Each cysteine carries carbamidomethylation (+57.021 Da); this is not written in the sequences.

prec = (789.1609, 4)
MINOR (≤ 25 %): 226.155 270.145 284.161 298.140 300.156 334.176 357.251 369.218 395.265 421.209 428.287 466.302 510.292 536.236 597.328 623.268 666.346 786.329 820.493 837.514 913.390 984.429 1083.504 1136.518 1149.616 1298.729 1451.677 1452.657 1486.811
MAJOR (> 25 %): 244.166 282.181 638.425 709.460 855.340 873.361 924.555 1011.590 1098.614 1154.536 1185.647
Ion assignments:
  226.16 y2-H2O
  244.17 y2
  282.18 int PIA
  300.16 int ALD
  334.18 b3
  357.25 y3
  395.27 int PIAL
  421.21 b4
  428.29 y4
  510.29 int PIALD
  536.24 b5
  597.33 int PIALDS
  623.27 b6
  638.43 y6
  709.46 y7
  786.33 b7
  820.49 y8-NH3
  837.51 y8
  873.36 b8
  924.56 y9
  1011.59 y10
  1083.50 b10
  1098.61 y11
  1136.52 b11-H2O
  1154.54 b11
  1185.65 y12
  1298.73 y13
  1451.68 b14-H2O
  1486.81 y15
Best match: AVYSDSYSPIALDSVVSTLSSSSQAPLALPK (almost certain, 99%)
Monoisotopic mass: 3152.6129 Da
Error: +0.5 ppm
Share of listed intensity explained: 88%
Backbone bonds with an ion: 20 of 30
Neutral mass: 3152.614 Da
Order not fixed by the main ion series: A1-Y3, P9-I10, L12-V16, S17-T18, P26-L27, P30-K31

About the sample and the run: Sample species: Sordaria macrospora. Recorded for this sample: strain: R19027 (wild type); genotype: wild type; genome: PRJNA391581; material: mycelium; time: 7 days; medium: BMM liquid medium; method: trypsin digestion, pH 8. Protein cleavage by trypsin.